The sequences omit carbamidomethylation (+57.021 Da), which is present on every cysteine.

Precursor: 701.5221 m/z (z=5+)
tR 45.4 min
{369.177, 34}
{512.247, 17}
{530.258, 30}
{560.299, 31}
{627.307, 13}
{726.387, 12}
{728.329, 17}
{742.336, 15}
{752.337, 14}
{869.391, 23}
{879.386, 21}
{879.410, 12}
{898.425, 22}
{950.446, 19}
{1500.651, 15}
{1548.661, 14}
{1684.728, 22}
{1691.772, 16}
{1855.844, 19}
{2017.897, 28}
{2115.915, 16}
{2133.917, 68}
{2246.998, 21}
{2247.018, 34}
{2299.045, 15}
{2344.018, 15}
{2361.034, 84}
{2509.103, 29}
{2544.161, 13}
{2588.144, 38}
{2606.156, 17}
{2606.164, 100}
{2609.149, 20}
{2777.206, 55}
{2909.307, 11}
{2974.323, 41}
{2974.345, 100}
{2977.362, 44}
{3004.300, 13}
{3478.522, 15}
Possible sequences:
1. GVTGSGAPVGDPFDIDYVAHEM[+15.9949]GHQFGAN[+0.9840]HTFR (prob. 80%)
Fragment ions: int(PVGD) = 369.177 | b7-H2O = 512.247 | b7 = 530.258 | y4 = 560.299 | b8 = 627.307 | b9 = 726.387 | y22+++ = 869.391 | b11 = 898.425 | y8 = 950.446 | y13 = 1548.661 | y16 = 1855.844 | y18-H2O = 2115.915 | y18 = 2133.917 | y19 = 2246.998 | y20-H2O = 2344.018 | y21 = 2509.103 | y22-H2O = 2588.144 | y22 = 2606.156 | y26 = 2974.323

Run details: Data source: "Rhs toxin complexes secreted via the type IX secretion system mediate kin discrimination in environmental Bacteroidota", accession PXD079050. The sample was sourced from Chryseobacterium nematophagum. Recorded for this sample: material: culture supernatant (secreted proteins); genotype: wild type; time: overnight culture; extract: TCA precipitation. Protein cleavage by trypsin. Instrument | timsTOF HT.